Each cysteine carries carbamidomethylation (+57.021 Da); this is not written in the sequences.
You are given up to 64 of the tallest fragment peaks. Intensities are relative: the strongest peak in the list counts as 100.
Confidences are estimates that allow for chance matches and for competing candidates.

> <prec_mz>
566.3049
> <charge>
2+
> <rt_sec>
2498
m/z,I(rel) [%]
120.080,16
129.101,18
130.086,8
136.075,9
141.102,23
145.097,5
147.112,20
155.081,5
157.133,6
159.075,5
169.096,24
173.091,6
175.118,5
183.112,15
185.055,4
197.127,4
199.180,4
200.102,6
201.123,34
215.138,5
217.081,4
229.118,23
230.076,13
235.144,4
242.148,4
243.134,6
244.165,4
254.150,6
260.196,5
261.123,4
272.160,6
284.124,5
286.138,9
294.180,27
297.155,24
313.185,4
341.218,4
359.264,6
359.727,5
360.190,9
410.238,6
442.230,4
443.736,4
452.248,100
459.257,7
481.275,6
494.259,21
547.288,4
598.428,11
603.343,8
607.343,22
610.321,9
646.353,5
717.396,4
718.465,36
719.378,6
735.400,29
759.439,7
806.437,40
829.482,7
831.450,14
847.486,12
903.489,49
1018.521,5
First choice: LDPAQIAEFK (confidence 0.99)
Elemental formula: C52H82N12O16 | Theoretical neutral mass: 1130.5972 Da | Backbone bonds with an ion: 8 of 9 | From protein: Methionine--tRNA ligase, cytoplasmic (mars-1, Q20970) | Observed mass: 1130.595 Da | Residues the ladder does not order: A7-E8
Annotated peaks: 120.080 -> immonium F, 129.101 -> y1-H2O, 130.086 -> y1-NH3, 141.102 -> internal-PA-CO, 147.112 -> y1, 169.096 -> internal-PA, 200.102 -> internal-AQ, 201.123 -> a2, 229.118 -> b2, 242.148 -> internal-QI, 284.124 -> internal-DPA, 294.180 -> y2, 297.155 -> internal-PAQ, 313.185 -> internal-AQI, 410.238 -> internal-PAQI, 442.230 -> internal-QIAE, 443.736 -> y8-NH3²⁺, 452.248 -> y8²⁺, 481.275 -> internal-PAQIA, 494.259 -> y4, 607.343 -> y5, 610.321 -> internal-PAQIAE, 717.396 -> y6-H2O, 735.400 -> y6, 806.437 -> y7, 903.489 -> y8, 1018.521 -> y9

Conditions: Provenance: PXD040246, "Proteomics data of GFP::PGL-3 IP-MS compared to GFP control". Sample source (organism): Caenorhabditis elegans. Sample conditions: material: embryos; treatment: heat stress (26 °C); extract: GFP-Trap immunoprecipitation. Digestion enzyme: trypsin. Mass spectrometer: Orbitrap Exploris 480. Fragmentation method: HCD.